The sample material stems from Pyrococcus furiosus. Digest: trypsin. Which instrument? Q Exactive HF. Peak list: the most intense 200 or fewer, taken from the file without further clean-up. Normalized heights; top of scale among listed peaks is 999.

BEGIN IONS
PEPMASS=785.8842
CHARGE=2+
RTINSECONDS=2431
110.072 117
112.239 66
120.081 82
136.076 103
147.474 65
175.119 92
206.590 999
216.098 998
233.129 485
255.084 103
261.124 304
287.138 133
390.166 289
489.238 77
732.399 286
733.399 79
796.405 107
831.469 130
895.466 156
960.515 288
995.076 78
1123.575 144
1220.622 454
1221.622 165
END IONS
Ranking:
1. TNAPYEVFVEVM[+15.9949]R [90%]
Matched intensity: 45%; Organism: Pyrococcus furiosus; Measured neutral mass: 1569.754 Da
Identified fragments: 175.119 = y1 | 796.405 = y6 | 895.466 = y7 | 216.098 = b2 | 287.138 = b3 | 831.469 = y7-CH4SO | 960.515 = y8-CH4SO | 1123.575 = y9-CH4SO | 390.166 = int(PYE) | 489.238 = int(PYEV) | 120.081 = F immonium | 136.076 = Y immonium